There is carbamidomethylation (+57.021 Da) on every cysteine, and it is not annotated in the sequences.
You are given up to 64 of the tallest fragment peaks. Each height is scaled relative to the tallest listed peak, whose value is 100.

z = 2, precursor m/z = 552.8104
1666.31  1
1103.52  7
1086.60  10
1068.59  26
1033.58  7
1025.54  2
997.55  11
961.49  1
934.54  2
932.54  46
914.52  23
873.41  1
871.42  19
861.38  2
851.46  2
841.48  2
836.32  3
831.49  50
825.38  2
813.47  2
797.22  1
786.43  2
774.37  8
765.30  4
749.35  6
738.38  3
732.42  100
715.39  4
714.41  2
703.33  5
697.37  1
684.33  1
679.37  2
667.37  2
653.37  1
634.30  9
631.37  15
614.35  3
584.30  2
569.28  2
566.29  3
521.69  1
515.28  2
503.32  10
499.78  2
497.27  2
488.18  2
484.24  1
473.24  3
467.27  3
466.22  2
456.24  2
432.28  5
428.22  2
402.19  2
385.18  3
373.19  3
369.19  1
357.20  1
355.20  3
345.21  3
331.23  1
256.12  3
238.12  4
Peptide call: ATTVTQATIAK
Confidence: very strong
Theoretical neutral mass: 1103.6186 Da | Error: -11.2 ppm | Protein match: Band 7 domain-containing protein (PDIGIT_LOCUS8329, A0A9W4UFZ6) | Protein's organism: Periconia digitata | Stretches of unproven order: I9-K11
Marked peaks: b(3)-H2O 256.12, y(3) 331.23, b(4)-H2O 355.20, int(TQAT) 402.19, y(4) 432.28, b(5)-H2O 456.24, y(5) 503.32, b(6)-H2O 584.30, y(6)-NH3 614.35, y(6) 631.37, y(7)-H2O 714.41, y(7)-NH3 715.39, y(7) 732.42, y(8)-H2O 813.47, y(8) 831.49, y(9)-H2O 914.52, y(9) 932.54, y(10) 1033.58

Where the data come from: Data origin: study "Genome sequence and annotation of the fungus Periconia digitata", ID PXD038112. This one is from Periconia digitata. Sample conditions: strain: Y3 (CNCM I-4278); material: mycelium. The proteins underwent trypsin digestion. The data come from timsTOF Pro.